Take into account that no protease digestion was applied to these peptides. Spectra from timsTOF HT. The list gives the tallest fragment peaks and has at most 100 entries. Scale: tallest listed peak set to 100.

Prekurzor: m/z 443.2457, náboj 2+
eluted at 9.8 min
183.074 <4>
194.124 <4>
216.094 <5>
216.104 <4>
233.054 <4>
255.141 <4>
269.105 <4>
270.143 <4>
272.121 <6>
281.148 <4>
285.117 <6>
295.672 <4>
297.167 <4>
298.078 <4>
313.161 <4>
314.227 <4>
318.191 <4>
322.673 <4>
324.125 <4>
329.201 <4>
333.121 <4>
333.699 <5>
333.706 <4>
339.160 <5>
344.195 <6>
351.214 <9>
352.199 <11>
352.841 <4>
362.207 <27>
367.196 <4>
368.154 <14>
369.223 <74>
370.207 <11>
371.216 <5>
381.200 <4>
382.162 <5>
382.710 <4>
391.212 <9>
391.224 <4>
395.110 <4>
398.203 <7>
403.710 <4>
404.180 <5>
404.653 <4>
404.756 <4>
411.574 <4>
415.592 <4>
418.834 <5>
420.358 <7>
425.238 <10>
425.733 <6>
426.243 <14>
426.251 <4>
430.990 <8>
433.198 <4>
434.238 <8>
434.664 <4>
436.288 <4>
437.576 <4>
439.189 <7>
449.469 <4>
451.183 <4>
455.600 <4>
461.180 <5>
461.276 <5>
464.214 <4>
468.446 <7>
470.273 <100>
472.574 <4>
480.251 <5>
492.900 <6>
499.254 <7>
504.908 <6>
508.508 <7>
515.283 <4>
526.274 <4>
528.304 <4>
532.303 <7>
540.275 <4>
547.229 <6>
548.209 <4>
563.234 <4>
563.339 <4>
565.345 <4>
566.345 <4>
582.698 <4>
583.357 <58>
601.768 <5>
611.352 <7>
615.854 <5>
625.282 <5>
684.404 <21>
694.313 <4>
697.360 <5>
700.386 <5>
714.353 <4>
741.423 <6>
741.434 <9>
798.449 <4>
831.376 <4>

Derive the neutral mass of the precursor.
Mass (neutral) 884.477 Da, computed as (m/z − 1.00728) × 2.

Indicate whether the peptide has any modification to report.
None to report.

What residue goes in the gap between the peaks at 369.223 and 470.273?
The spacing comes out at 101.050. That corresponds to threonine (T), residue mass 101.048.

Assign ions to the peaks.
y2-NH3 = 255.141, b4-H2O = 285.117, y6-H2O++ = 333.699, y3-H2O = 351.214, y3-NH3 = 352.199, y7-H2O++ = 362.207, y3 = 369.223, y7++ = 371.216, y8-NH3++ = 391.212, b5-H2O = 398.203, parent-H2O++ = 434.238, y4 = 470.273, b6-H2O = 499.254, y5-H2O = 565.345, y5 = 583.357, y6 = 684.404, y7 = 741.423, y8 = 798.449

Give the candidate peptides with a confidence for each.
{"SGGTLTPPR": "99%"}